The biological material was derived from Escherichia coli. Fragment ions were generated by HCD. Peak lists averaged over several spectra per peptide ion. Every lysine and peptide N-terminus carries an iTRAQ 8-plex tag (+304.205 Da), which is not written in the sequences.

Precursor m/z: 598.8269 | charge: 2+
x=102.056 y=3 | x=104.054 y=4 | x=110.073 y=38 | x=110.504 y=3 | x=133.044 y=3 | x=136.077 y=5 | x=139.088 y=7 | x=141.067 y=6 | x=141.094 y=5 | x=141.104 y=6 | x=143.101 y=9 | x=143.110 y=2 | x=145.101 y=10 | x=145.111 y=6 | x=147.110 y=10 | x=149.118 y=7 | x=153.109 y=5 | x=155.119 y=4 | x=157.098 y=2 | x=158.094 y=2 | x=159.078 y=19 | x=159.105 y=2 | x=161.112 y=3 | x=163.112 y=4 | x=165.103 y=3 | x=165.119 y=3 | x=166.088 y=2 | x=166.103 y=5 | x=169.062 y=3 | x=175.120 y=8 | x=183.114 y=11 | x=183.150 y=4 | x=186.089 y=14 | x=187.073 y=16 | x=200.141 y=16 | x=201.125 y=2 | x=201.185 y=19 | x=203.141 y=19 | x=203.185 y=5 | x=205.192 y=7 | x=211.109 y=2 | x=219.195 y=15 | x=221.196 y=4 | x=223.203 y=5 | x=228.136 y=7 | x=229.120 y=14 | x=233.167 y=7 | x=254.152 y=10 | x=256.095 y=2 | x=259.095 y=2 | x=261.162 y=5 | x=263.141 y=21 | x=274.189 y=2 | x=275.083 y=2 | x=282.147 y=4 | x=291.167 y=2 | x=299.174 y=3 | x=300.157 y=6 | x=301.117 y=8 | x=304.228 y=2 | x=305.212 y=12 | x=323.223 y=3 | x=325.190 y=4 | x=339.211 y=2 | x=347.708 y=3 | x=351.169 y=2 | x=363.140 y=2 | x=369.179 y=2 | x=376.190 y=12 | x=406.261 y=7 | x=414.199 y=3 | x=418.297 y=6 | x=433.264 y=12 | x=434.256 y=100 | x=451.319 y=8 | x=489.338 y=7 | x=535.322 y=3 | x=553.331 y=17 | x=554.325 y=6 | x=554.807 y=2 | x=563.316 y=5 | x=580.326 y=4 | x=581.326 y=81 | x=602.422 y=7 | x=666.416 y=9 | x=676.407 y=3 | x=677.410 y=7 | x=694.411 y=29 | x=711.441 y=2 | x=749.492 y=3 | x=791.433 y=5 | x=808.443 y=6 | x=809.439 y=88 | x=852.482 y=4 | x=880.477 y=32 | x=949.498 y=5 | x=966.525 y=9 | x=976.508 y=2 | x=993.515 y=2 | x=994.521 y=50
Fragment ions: 203.141 = y2 +LA, 434.256 = b1 +E, 581.326 = b2 +F, 694.411 = b3 +L, 809.439 = b4 +D, 880.477 = b5 +A, 994.521 = b6 +N, 299.174 = y3-H2O, 300.157 = y3-NH3, 563.316 = b2-H2O, 676.407 = b3-H2O, 791.433 = b4-H2O, 976.508 = b6-H2O, 406.261 = a1, 553.331 = a2, 666.416 = a3, 852.482 = a5, 966.525 = a6, 158.094 = AN-CO internal, 159.078 = DA-CO internal, 186.089 = AN internal, 187.073 = DA internal, 200.141 = NL-CO internal, 201.125 = LD-CO internal, 228.136 = NL internal, 229.120 = LD internal, 233.167 = FL-CO internal, 261.162 = FL internal, 301.117 = DAN internal, 376.190 = FLD internal, 414.199 = LDAN internal, 102.056 = immonium E, 305.212 = tag ion, 554.325 = a2 M+1
Peptide call: EFLDANLA
How sure: secure, 99%
Lower-ranked matches: none close
Elemental formula: C47[13C]7H85N12[15N]O17
Calculated monoisotopic mass: 1195.6392 Da
Cleavages seen: 6 of 7
Species: Escherichia coli
Order not fixed by the main ion series: L7-A8